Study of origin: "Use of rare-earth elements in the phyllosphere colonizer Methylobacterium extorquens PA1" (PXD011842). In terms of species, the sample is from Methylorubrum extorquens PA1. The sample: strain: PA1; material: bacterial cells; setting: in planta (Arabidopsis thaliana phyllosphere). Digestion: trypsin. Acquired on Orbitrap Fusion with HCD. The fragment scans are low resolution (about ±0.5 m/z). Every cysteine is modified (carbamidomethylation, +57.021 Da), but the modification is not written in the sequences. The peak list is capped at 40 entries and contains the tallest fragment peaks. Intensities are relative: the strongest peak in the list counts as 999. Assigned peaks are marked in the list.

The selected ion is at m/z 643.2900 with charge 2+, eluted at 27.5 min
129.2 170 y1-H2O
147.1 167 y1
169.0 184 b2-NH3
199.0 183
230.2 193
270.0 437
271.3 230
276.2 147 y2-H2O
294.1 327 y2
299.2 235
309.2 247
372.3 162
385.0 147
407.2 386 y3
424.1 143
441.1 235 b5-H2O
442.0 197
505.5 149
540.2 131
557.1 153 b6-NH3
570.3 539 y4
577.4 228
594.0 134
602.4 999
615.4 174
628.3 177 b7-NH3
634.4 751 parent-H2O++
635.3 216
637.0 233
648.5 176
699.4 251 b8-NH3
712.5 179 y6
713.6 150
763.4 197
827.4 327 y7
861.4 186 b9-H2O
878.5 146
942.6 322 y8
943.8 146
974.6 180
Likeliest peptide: QGSADDAAYIM[Oxidation]K
Estimated probability: 99%
Modified residues: oxidation on M11
Molecular formula: C53H84N14O21S
Matched intensity: 45%
Protein match: NAD(P) transhydrogenase subunit beta (pntB, A0A1S1P869)
Protein's organism: Methylorubrum extorquens
Order not shown by the fragments: Q1-A4